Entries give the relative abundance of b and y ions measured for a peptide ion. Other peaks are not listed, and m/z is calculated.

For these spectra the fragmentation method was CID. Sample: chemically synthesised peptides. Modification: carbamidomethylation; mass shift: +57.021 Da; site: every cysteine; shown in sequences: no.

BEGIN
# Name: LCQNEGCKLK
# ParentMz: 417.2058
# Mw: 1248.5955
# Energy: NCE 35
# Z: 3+
(990.413 1) <b8>
(848.429 1) <y7>
(734.387 1) <y6>
(645.266 3) <b5>
(605.344 9) <y5>
(568.763 100) <y9^2+>
(552.252 6) <b9^2+>
(548.323 6) <y4>
(516.224 7) <b4>
(495.710 7) <b8^2+>
(488.748 62) <y8^2+>
(424.718 3) <y7^2+>
(402.181 6) <b3>
(388.292 6) <y3>
(367.697 1) <y6^2+>
(303.176 13) <y5^2+>
(274.122 16) <b2>
(260.197 2) <y2>
(147.113 4) <y1>
(130.602 2) <y2^2+>
END

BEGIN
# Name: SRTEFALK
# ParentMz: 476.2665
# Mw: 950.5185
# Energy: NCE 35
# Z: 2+
(805.420 100) <b7>
(708.393 8) <y6>
(692.336 64) <b6>
(621.299 8) <b5>
(403.214 2) <b7^2+>
(346.672 5) <b6^2+>
(345.188 5) <b3>
(331.234 4) <y3>
(260.197 11) <y2>
(244.140 3) <b2>
(147.113 13) <y1>
END

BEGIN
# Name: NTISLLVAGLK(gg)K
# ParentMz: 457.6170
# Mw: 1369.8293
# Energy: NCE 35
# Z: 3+
(869.509 1) <b9>
(741.451 9) <b7>
(729.462 6) <y6>
(642.382 12) <b6>
(630.393 52) <y5>
(628.900 22) <y11^2+>
(612.869 2) <b11^2+>
(578.377 100) <y10^2+>
(559.356 87) <y4>
(529.298 2) <b5>
(521.835 40) <y9^2+>
(502.335 18) <y3>
(478.319 4) <y8^2+>
(421.777 7) <y7^2+>
(416.214 1) <b4>
(389.251 14) <y2>
(365.235 30) <y6^2+>
(329.182 5) <b3>
(315.700 63) <y5^2+>
(280.182 7) <y4^2+>
(251.671 3) <y3^2+>
(216.098 19) <b2>
(147.113 2) <y1>
END

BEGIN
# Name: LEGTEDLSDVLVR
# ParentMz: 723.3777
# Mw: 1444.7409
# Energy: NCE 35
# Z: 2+
(1271.637 15) <b12>
(1203.622 86) <y11>
(1172.568 12) <b11>
(1146.600 13) <y10>
(1059.484 14) <b10>
(1045.552 51) <y9>
(960.416 13) <b9>
(916.510 70) <y8>
(845.389 5) <b8>
(801.483 45) <y7>
(758.357 16) <b7>
(688.399 100) <y6>
(666.836 13) <y12^2+>
(645.273 19) <b6>
(602.314 14) <y11^2+>
(601.367 32) <y5>
(530.246 8) <b5>
(486.340 25) <y4>
(401.203 7) <b4>
(387.271 31) <y3>
(300.155 4) <b3>
(274.187 13) <y2>
(243.134 14) <b2>
END

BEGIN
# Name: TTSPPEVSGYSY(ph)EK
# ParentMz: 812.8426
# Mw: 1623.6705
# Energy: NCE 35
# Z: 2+
(1478.572 2) <b13>
(1422.583 2) <y12>
(1335.550 6) <y11>
(1238.498 7) <y10>
(1141.445 2) <y9>
(1106.500 3) <b11>
(1012.402 6) <y8>
(913.334 20) <y7>
(826.302 5) <y6>
(799.383 4) <b8>
(769.280 8) <y5>
(762.319 1) <y13^2+>
(712.351 42) <b7>
(711.795 37) <y12^2+>
(668.279 100) <y11^2+>
(619.753 4) <y10^2+>
(613.283 7) <b6>
END

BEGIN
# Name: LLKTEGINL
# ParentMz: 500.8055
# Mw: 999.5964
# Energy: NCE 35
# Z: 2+
(887.520 9) <y8>
(869.509 16) <b8>
(774.436 57) <y7>
(755.466 27) <b7>
(646.341 9) <y6>
(642.382 5) <b6>
(585.361 11) <b5>
(545.293 5) <y5>
(456.318 27) <b4>
(444.263 50) <y8^2+>
(435.258 100) <b8^2+>
(416.250 9) <y4>
(387.721 18) <y7^2+>
(378.237 5) <b7^2+>
(359.229 2) <y3>
(355.270 5) <b3>
(246.145 14) <y2>
(228.663 7) <b4^2+>
(227.175 16) <b2>
END

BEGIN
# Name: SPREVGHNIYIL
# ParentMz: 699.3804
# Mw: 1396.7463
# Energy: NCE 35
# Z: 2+
(1153.575 2) <b10>
(990.512 8) <b9>
(877.427 3) <b8>
(829.457 2) <y7>
(772.435 1) <y6>
(763.385 5) <b7>
(655.864 1) <y11^2+>
(635.376 3) <y5>
(633.833 100) <b11^2+>
(626.326 2) <b6>
(577.291 65) <b10^2+>
(569.304 5) <b5>
(521.333 1) <y4>
(495.759 33) <b9^2+>
(470.236 1) <b4>
(439.217 14) <b8^2+>
(408.249 1) <y3>
END

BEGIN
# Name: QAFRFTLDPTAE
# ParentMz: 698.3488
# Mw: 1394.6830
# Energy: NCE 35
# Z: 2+
(1248.637 2) <b11>
(1196.595 4) <y10>
(1177.600 6) <b10>
(1076.552 2) <b9>
(1049.526 3) <y9>
(979.500 100) <b8>
(893.425 4) <y8>
(864.473 45) <b7>
(751.389 9) <b6>
(746.357 4) <y7>
(650.341 6) <b5>
(645.309 7) <y6>
(634.320 2) <y11^2+>
(624.822 60) <b11^2+>
(598.801 3) <y10^2+>
(589.304 21) <b10^2+>
(538.780 2) <b9^2+>
(532.225 38) <y5>
(503.272 5) <b4>
(490.253 1) <b8^2+>
(417.198 77) <y4>
(320.145 2) <y3>
(219.098 3) <y2>
END